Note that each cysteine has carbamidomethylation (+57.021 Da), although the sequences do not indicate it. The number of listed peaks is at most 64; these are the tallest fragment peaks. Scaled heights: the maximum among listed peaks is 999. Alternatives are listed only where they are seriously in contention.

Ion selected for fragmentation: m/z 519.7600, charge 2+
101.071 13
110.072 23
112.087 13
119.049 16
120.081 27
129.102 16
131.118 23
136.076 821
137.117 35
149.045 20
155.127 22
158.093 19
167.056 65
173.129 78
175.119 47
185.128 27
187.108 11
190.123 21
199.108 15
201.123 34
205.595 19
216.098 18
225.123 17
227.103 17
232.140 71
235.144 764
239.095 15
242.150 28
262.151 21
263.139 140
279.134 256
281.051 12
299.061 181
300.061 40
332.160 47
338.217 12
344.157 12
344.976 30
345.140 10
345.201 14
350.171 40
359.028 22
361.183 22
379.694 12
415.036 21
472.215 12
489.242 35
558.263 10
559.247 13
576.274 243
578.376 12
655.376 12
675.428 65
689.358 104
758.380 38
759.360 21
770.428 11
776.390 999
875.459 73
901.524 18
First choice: YVSLSQEGR (fairly confident)
Modified residues: none; Chemical formula: C44H71N13O16; Precursor mass error: -8.4 ppm; Share of listed intensity explained: 77%; Backbone bonds with an ion: 8 of 8; Organism: Homo sapiens; Order taken from the database: none
Peaks accounted for: 175.12 -> y1+; 232.14 -> y2+; 361.18 -> y3+; 489.24 -> y4+; 576.27 -> y5+; 689.36 -> y6+; 776.39 -> y7+; 875.46 -> y8+; 263.14 -> b2+; 350.17 -> b3+; 158.09 -> y1-NH3+; 344.16 -> y3-NH3+; 472.22 -> y4-NH3+; 558.26 -> y5-H2O+; 559.25 -> y5-NH3+; 758.38 -> y7-H2O+; 759.36 -> y7-NH3+; 379.69 -> y7-H2O++; 332.16 -> b3-H2O+; 235.14 -> a2+; 173.13 -> int. SL-CO; 187.11 -> int. VS; 201.12 -> int. SL; 216.10 -> int. SQ; 345.14 -> int. SQE; 101.07 -> imm(Q); 112.09 -> imm(R-NH3); 136.08 -> imm(Y)

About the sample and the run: The sample was obtained from Homo sapiens. Conditions of this sample: strain: HEK293; material: cells; method: SILAC labelling; fraction: 14. The spectra were recorded with HCD fragmentation.